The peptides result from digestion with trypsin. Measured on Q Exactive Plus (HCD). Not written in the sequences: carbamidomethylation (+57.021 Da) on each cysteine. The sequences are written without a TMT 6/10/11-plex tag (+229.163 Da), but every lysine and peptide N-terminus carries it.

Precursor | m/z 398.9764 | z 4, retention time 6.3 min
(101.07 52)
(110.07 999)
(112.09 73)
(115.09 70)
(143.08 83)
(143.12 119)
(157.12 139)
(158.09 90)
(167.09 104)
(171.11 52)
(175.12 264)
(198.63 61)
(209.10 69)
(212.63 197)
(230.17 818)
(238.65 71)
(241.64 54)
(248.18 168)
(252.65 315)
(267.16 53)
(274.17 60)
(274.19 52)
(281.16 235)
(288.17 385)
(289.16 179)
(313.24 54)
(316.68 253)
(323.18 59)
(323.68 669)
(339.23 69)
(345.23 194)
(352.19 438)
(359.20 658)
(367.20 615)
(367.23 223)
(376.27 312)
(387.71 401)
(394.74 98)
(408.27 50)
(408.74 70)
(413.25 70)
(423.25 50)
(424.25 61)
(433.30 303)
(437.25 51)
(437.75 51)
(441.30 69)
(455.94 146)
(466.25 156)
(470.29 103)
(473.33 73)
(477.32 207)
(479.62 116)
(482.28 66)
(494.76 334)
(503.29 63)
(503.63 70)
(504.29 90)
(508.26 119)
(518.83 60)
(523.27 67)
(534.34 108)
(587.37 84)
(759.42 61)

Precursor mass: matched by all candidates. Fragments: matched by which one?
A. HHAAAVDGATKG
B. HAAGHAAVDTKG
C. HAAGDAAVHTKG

A fits best.

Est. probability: 99%
Assignments:
y_2: 433.30
y_3: 534.34
b_1: 367.23
b_2: 504.29
b_2 2+: 252.65
b_3 2+: 288.17
b_4 2+: 323.68
b_5 2+: 359.20
b_6 2+: 408.74
b_7 2+: 466.25
b_8 2+: 494.76
y_4-H2O: 587.37
y_6-H2O: 759.42
a_1: 339.23
Imm-H: 110.07
intact tag: 230.17